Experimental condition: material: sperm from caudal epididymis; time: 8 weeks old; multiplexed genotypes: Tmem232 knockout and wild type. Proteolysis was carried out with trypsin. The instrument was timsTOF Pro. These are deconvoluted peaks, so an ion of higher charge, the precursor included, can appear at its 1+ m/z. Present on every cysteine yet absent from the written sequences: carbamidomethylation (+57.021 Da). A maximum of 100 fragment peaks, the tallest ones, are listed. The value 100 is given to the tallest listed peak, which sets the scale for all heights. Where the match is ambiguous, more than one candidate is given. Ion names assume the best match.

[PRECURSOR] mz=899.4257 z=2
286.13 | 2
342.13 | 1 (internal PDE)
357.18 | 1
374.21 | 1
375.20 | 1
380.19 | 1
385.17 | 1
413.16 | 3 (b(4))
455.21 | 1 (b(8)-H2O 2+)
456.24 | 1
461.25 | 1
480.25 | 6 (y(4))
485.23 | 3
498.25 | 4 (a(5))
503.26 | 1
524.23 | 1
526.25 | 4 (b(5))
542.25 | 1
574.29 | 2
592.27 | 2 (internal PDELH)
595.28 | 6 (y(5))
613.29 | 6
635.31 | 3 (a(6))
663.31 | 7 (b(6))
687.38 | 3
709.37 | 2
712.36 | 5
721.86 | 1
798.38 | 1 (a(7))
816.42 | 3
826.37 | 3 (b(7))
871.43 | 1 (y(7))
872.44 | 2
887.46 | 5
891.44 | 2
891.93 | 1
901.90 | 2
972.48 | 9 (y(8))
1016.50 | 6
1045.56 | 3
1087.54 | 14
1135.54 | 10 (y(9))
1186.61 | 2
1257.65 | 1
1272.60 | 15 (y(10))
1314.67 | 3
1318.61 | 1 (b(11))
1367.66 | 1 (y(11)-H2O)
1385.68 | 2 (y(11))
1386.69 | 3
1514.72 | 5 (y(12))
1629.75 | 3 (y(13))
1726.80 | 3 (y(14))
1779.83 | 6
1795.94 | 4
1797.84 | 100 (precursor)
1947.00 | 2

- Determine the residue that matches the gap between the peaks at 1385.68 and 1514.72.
  Taking the difference yields 129.04, in agreement with glutamate (E), residue mass 129.04.

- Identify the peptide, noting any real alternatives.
  APDELHYTYLDTFGR, 99%

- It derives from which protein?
  Dolichyl-diphosphooligosaccharide--protein glycosyltransferase subunit 1 (Rpn1, Q91YQ5), residues 393 to 407.

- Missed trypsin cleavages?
  Zero missed sites.

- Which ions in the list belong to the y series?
  y4, y5, y7, y8, y9, y10, y11, y12, y13 and y14.